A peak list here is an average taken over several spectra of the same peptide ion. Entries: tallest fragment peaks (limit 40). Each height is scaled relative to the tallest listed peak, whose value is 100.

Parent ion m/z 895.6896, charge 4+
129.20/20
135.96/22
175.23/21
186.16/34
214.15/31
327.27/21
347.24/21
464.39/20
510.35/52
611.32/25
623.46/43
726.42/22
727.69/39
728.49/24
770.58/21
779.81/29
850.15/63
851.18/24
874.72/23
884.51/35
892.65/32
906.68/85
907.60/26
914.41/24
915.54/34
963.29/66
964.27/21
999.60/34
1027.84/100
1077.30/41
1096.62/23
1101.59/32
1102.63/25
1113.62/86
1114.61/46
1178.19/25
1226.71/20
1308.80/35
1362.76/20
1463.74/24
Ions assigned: 175.23: y1 | 347.24: y3 | 510.35: y4 | 623.46: y5 | 770.58: y6 | 779.81: b19-H2O+++ or b19-NH3+++ | 850.15: b13++ | 884.51: y7 | 892.65: b7 | 906.68: b14++ | 963.29: b15++ | 999.60: y8 | 1027.84: b16++ | 1077.30: b17++ | 1113.62: y9 | 1114.61: y9 13C | 1226.71: y10
ID: LYILDHHDHYM[Oxidation]PFLIEVNSLNDNFIYATR (99%)
Cleavages seen: 15 of 28
Order not fixed by the main ion series: L1-H7, D8-F13, N18-S19, A27-T28

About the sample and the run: Derived from Zea mays. Fragmentation used: HCD. The fragment scans are low resolution (about ±0.5 m/z).